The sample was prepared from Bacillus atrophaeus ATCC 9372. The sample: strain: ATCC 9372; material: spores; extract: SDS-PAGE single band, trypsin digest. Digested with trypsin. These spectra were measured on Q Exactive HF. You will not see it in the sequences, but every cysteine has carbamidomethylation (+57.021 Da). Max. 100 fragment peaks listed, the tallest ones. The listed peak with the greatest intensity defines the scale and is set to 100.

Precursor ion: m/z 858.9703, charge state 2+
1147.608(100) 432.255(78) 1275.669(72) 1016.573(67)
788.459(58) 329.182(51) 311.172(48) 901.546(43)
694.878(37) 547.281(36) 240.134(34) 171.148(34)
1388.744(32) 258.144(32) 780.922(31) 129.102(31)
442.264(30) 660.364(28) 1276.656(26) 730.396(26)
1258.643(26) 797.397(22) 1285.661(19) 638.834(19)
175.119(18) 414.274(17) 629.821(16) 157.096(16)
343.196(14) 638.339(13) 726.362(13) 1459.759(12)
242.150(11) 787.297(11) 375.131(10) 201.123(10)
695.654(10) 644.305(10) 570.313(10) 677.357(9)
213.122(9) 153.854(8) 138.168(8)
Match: GVTALQMDIKIDGLSR
Confidence: 0.99
Modified residues: none; Chemical formula: C73H129N21O24S; Calculated mass: 1715.9240 Da; Protein match: Polyribonucleotide nucleotidyltransferase (pnp, A0ABM5LWP3); Location: 502-517; Species: Bacillus atrophaeus; Measured neutral mass: 1715.926 Da; Residues whose order the peaks leave open: G1-V2, G13-S15
Annotation: 129.10 is a2 | 157.10 is b2 | 175.12 is y1 | 201.12 is int. VT | 240.13 is b3-H2O | 242.15 is int. LQ | 258.14 is b3 | 311.17 is b4-H2O | 329.18 is b4 | 375.13 is int. QMD | 432.26 is y4 | 442.26 is b5 | 547.28 is y5 | 629.82 is y11-NH3^2 | 638.34 is y11^2 | 660.36 is y6 | 694.88 is y12^2 | 730.40 is y13^2 | 780.92 is y14^2 | 788.46 is y7 | 901.55 is y8 | 1016.57 is y9 | 1147.61 is y10 | 1258.64 is y11-NH3 | 1275.67 is y11 | 1388.74 is y12